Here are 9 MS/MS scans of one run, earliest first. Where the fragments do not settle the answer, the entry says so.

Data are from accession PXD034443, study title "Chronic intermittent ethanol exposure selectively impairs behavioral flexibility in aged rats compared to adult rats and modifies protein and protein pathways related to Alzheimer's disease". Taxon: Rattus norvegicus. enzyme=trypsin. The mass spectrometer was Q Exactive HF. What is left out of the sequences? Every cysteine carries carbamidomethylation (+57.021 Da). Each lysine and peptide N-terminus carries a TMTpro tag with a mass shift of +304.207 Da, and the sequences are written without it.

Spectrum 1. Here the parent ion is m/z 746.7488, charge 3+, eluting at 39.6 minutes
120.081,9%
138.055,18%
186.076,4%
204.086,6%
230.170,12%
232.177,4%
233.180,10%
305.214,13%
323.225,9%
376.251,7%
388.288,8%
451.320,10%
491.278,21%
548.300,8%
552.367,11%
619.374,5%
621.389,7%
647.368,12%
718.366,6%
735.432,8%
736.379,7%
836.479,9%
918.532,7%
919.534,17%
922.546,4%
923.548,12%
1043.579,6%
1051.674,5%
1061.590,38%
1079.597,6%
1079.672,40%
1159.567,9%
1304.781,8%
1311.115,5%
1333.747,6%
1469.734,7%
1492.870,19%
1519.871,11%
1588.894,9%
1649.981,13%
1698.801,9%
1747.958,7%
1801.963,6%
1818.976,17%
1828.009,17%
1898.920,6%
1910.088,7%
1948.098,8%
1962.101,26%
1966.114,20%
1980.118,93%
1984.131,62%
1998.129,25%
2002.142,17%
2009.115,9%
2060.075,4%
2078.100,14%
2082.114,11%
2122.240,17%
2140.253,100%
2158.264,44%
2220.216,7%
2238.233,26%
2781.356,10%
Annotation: 451.320 is y1+ +K, 552.367 is y2+ +T, 1159.567 is y7+, 1747.958 is y10+ +GVK, 376.251 is b1+ +A, 491.278 is b2+ +D, 548.300 is b3+ +G, 647.368 is b4+ +V, 1079.672 is b5+ +K, 1304.781 is b7+ +PQ, 1519.871 is b9+ +TN, 621.389 is y3-H3PO4+, 735.432 is y4-H3PO4+, 836.479 is y5-H3PO4+, 1061.590 is y7-H3PO4+, 1649.981 is y10-H3PO4+, 1588.894 is b10-H3PO4+, 619.374 is a4+, 1051.674 is a5+, 2238.233 is p+, 305.214 is cleaved tag
First choice: ADGVKPQTNS[Phospho]TK
Estimated confidence: very high, 98%

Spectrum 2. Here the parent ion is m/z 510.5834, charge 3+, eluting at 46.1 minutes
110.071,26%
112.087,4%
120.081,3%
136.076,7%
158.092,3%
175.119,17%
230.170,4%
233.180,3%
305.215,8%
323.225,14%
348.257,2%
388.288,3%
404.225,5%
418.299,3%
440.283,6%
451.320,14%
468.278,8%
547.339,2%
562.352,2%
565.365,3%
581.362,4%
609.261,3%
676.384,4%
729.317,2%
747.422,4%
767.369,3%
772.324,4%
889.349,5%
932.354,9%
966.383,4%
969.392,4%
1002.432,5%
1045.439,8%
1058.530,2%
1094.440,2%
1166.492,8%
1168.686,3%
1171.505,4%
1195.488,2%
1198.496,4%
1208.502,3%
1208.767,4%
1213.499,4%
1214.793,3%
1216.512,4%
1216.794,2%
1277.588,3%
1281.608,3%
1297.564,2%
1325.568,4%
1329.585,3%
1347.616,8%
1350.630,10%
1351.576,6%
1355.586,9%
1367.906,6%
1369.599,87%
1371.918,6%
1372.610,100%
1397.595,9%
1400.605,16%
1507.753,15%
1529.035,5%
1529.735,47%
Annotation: 175.119 is y1+ +R, 404.225 is y3+ +QT, 468.278 is b1+ +Y, 581.362 is b2+ +I, 158.092 is y1-NH3+, 609.261 is y5-NH3+, 772.324 is y6-NH3+, 932.354 is y7-NH3+, 1045.439 is y8-NH3+, 440.283 is a1+, 1529.735 is p+, 112.087 is Imm-R-NH3, 136.076 is Imm-Y, 305.215 is cleaved tag
First choice: YICYAEQTR, carrying a sodium ion in place of a proton (+21.982 Da) at an undetermined site
Estimated confidence: low, 40%
Could also be: something else - low, 60%

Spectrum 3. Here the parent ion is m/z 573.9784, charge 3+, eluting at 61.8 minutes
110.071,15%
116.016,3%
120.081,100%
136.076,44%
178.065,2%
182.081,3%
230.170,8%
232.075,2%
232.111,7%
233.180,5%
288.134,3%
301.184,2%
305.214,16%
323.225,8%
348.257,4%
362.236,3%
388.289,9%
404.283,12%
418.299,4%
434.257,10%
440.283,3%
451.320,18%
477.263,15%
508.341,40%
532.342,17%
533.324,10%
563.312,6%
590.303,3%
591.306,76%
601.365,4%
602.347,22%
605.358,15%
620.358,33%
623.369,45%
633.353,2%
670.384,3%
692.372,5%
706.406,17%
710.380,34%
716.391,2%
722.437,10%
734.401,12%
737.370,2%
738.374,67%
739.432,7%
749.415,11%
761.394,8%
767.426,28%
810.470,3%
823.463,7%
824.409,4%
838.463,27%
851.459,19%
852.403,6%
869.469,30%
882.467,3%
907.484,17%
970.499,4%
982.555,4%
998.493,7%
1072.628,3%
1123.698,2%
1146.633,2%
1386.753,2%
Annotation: 451.320 is y1+ +K, 508.341 is y2+ +G, 605.358 is y3+ +N[Ammonia-loss], 706.406 is y4+ +T, 869.469 is y5+ +Y, 982.555 is y6+ +L, 362.236 is b1+ +G, 477.263 is b2+ +D, 591.306 is b3+ +N, 738.374 is b4+ +F, 851.459 is b5+ +L, 563.312 is a3+, 710.380 is a4+, 823.463 is a5+, 120.081 is Imm-F, 136.076 is Imm-Y, 305.214 is cleaved tag
First choice: GDNFLYTN[Ammonia-loss]GK
Estimated confidence: moderate, 75%
Could also be: something else - very low, 25%

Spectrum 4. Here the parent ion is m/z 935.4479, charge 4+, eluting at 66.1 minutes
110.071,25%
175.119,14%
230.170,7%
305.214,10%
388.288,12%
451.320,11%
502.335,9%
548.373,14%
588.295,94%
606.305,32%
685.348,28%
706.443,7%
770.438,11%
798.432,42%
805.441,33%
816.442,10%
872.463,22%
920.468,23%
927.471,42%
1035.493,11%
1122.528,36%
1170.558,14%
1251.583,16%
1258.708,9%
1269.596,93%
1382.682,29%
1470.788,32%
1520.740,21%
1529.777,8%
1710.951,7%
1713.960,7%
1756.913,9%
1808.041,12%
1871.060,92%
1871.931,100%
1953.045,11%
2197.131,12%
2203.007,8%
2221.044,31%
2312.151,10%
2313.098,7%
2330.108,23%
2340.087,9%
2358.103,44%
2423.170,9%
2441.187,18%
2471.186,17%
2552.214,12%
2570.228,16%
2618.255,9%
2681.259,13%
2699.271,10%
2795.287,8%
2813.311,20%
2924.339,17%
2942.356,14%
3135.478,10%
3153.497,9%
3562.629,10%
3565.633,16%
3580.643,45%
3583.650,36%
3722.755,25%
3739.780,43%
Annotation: 175.119 is y1+ +R, 502.335 is y4+ +LTI, 805.441 is y7+ +SSE, 920.468 is y8+ +D, 1035.493 is y9+ +D, 1122.528 is y10+ +S, 1269.596 is y11+ +F, 1382.682 is y12+ +I, 588.295 is b3+ +D[Dehydrated]GE, 685.348 is b4+ +P, 798.432 is b5+ +I, 927.471 is b6+ +E, 1170.558 is b8+ +NE, 1251.583 is y11-H2O+, 2423.170 is y18-NH3+, 2552.214 is y19-NH3+, 2681.259 is y20-NH3+, 2795.287 is y21-NH3+, 2924.339 is y22-NH3+, 2203.007 is b14-NH3+, 2340.087 is b15-NH3+, 770.438 is a5+, 110.071 is Imm-H, 305.214 is cleaved tag
First choice: D[Dehydrated]GEPIENEEEDDEKHIFSDDSSELTIR
Estimated confidence: very low, 20%
Could also be: DGE[Dehydrated]PIENEEEDDEKHIFSDDSSELTIR - very low, 20%; something else - low, 60%

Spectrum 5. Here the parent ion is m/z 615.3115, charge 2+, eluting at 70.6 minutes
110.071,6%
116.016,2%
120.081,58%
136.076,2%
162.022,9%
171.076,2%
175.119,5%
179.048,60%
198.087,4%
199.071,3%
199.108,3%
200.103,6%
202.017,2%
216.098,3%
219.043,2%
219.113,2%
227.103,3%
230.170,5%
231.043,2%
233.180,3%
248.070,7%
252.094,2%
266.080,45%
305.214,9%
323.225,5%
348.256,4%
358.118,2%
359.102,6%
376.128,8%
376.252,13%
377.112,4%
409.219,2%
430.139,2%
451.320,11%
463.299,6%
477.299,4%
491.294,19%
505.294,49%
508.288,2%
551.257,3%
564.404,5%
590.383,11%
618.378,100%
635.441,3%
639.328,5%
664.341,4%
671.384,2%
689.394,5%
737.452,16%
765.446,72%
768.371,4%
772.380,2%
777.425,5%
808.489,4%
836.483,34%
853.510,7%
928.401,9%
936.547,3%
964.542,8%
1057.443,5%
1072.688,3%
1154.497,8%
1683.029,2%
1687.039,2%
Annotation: 179.048 is y1+ +C, 266.080 is y2+ +S, 376.252 is b1+ +A, 505.294 is b2+ +E, 618.378 is b3+ +L, 765.446 is b4+ +F, 836.483 is b5+ +A, 964.542 is b6+ +Q, 248.070 is y2-H2O+, 376.128 is y3-H2O+, 377.112 is y3-NH3+, 348.256 is a1+, 477.299 is a2+, 590.383 is a3+, 737.452 is a4+, 808.489 is a5+, 936.547 is a6+, 198.087 is int(QS-H2O), 200.103 is int(AQ), 216.098 is int(QS), 219.113 is int(FA), 120.081 is Imm-F, 305.214 is cleaved tag
First choice: AELFAQSC
Estimated confidence: very high, 99%

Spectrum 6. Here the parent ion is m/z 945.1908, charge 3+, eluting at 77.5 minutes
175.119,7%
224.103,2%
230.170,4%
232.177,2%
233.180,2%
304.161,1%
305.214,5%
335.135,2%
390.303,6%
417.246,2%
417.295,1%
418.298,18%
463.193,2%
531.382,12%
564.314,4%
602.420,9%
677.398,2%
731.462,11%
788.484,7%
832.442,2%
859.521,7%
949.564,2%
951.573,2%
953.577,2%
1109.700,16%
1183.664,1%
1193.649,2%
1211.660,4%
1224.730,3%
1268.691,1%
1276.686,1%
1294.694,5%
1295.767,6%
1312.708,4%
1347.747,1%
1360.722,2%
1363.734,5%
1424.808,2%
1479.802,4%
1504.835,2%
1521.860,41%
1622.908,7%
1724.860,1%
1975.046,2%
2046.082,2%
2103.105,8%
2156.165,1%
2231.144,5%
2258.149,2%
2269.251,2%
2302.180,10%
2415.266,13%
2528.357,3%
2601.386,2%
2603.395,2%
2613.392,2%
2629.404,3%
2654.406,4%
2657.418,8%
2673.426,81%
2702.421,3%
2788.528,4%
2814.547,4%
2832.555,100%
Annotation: 175.119 is y1+ +R, 304.161 is y2+ +E, 417.246 is y3+ +L, 564.314 is y4+ +F, 677.398 is y5+ +I, 1109.700 is y6+ +K, 1224.730 is y7+ +D, 1295.767 is y8+ +A, 1424.808 is y9+ +E, 1521.860 is y10+ +P, 1622.908 is y11+ +T, 1975.046 is y15+, 2046.082 is y16+ +A, 2103.105 is y17+ +G, 418.298 is b1+ +I, 531.382 is b2+ +I, 602.420 is b3+ +A, 731.462 is b4+ +E, 788.484 is b5+ +G, 859.521 is b6+ +A, 1211.660 is b10+, 1312.708 is b11+ +T, 1724.860 is b15+, 1504.835 is y10-NH3+, 1193.649 is b10-H2O+, 1294.694 is b11-H2O+, 390.303 is a1+, 1183.664 is a10+, 305.214 is cleaved tag
First choice: IIAEGAN[Ammonia-loss]GPTTPEADKIFLER
Estimated confidence: moderate, 70%
Could also be: something else - very low, 30%

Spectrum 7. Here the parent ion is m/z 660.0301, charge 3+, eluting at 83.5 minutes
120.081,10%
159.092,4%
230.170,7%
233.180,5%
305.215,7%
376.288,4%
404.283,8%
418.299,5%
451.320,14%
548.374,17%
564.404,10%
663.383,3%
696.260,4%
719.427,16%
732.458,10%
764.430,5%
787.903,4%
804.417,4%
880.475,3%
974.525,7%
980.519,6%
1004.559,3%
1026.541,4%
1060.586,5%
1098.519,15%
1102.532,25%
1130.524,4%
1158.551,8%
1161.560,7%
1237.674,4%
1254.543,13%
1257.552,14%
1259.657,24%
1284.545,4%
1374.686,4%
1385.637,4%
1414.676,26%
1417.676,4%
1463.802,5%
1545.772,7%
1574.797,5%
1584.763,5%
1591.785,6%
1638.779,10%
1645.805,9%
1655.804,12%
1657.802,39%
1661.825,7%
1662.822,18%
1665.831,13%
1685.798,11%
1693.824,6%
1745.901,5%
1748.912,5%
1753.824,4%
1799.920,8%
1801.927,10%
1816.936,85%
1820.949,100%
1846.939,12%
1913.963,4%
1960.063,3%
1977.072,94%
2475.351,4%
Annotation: 451.320 is y1+ +K, 564.404 is y2+ +I, 1259.657 is y8+, 1374.686 is y9+ +D, 1574.797 is y11+ +SI, 787.903 is y11++, 404.283 is b1+ +V, 719.427 is b4+ +SID, 1026.541 is b7+ +GVE[Cation:Na], 1414.676 is b10+ +WSD, 376.288 is a1+, 159.092 is Imm-W, 305.215 is cleaved tag
First choice: VSIDGVEWSDIK with a sodium ion in place of a proton (+21.982 Da); the site is not settled
Estimated confidence: high, 90%

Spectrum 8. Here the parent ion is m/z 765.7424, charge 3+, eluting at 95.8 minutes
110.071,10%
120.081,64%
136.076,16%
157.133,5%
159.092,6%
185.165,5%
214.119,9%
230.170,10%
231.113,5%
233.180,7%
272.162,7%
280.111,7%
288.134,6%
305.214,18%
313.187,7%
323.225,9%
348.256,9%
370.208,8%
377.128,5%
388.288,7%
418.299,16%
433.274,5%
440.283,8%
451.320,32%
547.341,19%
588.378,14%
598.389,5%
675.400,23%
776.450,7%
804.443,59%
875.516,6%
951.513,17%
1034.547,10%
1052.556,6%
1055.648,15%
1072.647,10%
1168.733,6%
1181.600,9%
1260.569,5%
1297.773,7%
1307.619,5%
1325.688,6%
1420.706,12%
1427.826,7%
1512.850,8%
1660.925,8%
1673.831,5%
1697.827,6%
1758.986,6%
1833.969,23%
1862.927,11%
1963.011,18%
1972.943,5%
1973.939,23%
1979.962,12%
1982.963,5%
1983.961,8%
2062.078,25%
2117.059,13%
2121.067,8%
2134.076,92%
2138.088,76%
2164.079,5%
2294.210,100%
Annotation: 451.320 is y1+ +K, 598.389 is y2+ +F, 1307.619 is y8+, 1420.706 is y9+ +L, 433.274 is b1+ +Q, 875.516 is b5+, 1325.688 is b9+, 1697.827 is b12+ +WGE, 120.081 is Imm-F, 159.092 is Imm-W, 305.214 is cleaved tag
First choice: QSILELGEEWGEFK + a sodium ion in place of a proton (+21.982 Da) (site open)
Estimated confidence: low, 40%
Could also be: something else - low, 60%

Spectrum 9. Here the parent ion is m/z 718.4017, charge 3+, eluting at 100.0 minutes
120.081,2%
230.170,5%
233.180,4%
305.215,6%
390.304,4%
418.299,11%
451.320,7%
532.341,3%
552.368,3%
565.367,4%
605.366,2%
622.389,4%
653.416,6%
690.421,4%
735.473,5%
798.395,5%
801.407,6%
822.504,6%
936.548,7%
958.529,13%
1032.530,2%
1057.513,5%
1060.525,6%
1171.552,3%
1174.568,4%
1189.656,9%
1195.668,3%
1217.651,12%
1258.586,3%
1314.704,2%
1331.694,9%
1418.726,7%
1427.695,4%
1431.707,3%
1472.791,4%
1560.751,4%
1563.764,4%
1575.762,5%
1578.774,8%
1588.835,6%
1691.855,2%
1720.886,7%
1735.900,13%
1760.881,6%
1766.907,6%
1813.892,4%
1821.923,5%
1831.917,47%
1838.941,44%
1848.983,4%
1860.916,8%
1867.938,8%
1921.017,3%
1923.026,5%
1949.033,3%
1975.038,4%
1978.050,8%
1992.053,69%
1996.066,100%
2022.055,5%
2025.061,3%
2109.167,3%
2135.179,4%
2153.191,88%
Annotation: 451.320 is y1+ +K, 552.368 is y2+ +T, 653.416 is y3+ +T, 936.548 is y5+ +PW, 1331.694 is y8+ +PFE[Cation:Na], 1418.726 is y9+ +S, 1588.835 is y11+ +GL, 1735.900 is y12+ +F, 418.299 is b1+ +L, 565.367 is b2+ +F, 622.389 is b3+ +G, 735.473 is b4+ +L, 822.504 is b5+ +S, 1217.651 is b8+ +PFE[Cation:Na], 1314.704 is b9+ +P, 390.304 is a1+, 1189.656 is a8+, 2153.191 is p+, 120.081 is Imm-F, 305.215 is cleaved tag
First choice: LFGLSPFEPWTTK + a sodium ion in place of a proton (+21.982 Da) (site open)
Estimated confidence: high, 90%